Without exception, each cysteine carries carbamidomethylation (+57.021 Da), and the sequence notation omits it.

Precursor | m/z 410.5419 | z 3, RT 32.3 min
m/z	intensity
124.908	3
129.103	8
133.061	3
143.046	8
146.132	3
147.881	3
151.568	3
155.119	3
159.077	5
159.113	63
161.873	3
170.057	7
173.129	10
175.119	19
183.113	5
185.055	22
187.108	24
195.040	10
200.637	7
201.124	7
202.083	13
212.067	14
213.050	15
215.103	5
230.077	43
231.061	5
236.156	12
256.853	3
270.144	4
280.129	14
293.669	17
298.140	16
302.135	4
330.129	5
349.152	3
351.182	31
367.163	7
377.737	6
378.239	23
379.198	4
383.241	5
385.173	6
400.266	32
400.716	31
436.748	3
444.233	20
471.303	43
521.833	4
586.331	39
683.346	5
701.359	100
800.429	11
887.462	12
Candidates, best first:
1. DNLSVDDAPKR	99%
Modifications: none
Mass error: -0.7 ppm
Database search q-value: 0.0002
Species: Trichoplusia ni
Matched peaks: int SV-CO at 159.113, int LS-CO at 173.129, y(1) at 175.119, int LS-H2O at 183.113, int SV at 187.108, y(3)(2+) at 200.637, int LS at 201.124, a(2) at 202.083, b(2)-H2O at 212.067, b(2)-NH3 at 213.050, int VD at 215.103, b(2) at 230.077, int DD at 231.061, y(4)(2+) at 236.156, y(5)(2+) at 293.669, int SVD at 302.135, int VDD at 330.129, y(6)(2+) at 351.182, y(3)-NH3 at 383.241, y(3) at 400.266, y(7)(2+) at 400.716, y(8)(2+) at 444.233, y(4) at 471.303, y(5) at 586.331, y(6)-H2O at 683.346, y(6) at 701.359, y(7) at 800.429, y(8) at 887.462

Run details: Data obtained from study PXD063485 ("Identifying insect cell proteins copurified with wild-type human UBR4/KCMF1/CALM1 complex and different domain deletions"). The sample material stems from Trichoplusia ni. Experimental condition: strain: High Five cells; material: purified recombinant human UBR4/KCMF1/CALM1 complex with copurified insect proteins; extract: HisTrap affinity and size-exclusion purification. Peptides were generated by digestion with Asp-N. Spectra from Orbitrap Exploris 480, fragmentation method HCD.